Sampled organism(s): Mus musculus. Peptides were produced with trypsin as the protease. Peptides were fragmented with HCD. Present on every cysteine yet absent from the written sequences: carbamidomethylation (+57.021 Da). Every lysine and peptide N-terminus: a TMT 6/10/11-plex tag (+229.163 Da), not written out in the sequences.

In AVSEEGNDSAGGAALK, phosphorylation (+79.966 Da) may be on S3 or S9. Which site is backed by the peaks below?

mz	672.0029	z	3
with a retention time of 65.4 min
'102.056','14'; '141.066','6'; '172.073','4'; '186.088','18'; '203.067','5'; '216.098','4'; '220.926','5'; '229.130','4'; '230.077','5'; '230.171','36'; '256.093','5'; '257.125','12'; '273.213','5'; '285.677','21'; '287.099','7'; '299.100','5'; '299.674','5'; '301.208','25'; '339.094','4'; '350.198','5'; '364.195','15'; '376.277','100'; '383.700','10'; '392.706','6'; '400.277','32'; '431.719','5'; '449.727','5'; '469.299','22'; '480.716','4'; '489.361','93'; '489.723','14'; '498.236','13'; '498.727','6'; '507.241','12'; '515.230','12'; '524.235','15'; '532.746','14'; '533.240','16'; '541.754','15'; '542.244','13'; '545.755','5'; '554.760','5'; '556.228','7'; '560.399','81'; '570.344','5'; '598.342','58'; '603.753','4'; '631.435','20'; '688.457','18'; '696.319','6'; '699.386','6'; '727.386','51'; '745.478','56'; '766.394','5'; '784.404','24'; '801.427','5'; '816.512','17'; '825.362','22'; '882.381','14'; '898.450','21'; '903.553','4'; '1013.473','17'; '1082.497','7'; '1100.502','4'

Putting the modification on S3 matches b4 at 696.319, b5 at 825.362 and b6 at 882.381; putting it on S9 does not. It sits on S3: AVS[Phospho]EEGNDSAGGAALK.

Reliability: 0.99
Peaks accounted for:
mz,ion
102.056,immonium E
172.073,int(GN)
186.088,int(AGG)
203.067,int(DS)
216.098,int(SAG)
230.077,int(ND)
230.171,cleaved tag
257.125,int(AGGA)
273.213,a1
287.099,int(GND)
301.208,b1
376.277,y1
400.277,b2
469.299,b3-98
489.361,y2
560.399,y3
598.342,b4-98
631.435,y4
688.457,y5
696.319,b4
727.386,b5-98
745.478,y6
784.404,b6-98
816.512,y7
825.362,b5
882.381,b6
898.450,b7-98
903.553,y8
1013.473,b8-98
1100.502,b9-98